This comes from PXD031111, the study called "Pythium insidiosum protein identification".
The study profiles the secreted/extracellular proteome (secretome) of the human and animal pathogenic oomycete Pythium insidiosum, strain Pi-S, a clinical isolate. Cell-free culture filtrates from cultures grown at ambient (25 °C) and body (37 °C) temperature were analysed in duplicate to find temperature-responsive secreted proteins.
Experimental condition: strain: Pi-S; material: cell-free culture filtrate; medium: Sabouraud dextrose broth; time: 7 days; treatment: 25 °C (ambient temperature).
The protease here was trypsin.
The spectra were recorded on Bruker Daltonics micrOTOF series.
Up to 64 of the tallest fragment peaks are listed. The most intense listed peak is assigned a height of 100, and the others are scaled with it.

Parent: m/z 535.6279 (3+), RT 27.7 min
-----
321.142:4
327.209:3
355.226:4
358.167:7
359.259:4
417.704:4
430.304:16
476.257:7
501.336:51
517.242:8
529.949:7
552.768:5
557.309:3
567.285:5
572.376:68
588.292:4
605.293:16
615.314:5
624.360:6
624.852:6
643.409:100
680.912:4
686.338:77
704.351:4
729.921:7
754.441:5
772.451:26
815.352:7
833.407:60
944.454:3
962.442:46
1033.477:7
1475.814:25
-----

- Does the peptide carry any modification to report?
  Yes, this peptide has acetylation on the N-terminus.

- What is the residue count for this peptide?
  The peptide has 15 residues.

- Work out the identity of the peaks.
  359.259 y3 +LVK; 430.304 y4 +A; 501.336 y5 +A; 572.376 y6 +A; 643.409 y7 +A; 772.451 y8 +E; 624.360 y12²⁺; 1475.814 y14 +DL; 358.167 b3 +[Acetyl]-SDL; 686.338 b6 +KAE; 833.407 b7 +F; 962.442 b8 +E; 1033.477 b9 +A; 517.242 b9²⁺; 552.768 b10²⁺ +A; 588.292 b11²⁺ +A; 754.441 y8-H2O; 944.454 b8-H2O; 529.949 precursor-NH3³⁺

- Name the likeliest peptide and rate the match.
  [Acetyl]-SDLKAEFEAAAALVK - 0.99

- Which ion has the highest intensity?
  m/z 643.409 = y7; the last 7 residues (AAAALVK), charge 1+.

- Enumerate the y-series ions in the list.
  y3, y4, y5, y6, y7, y8, y12 and y14.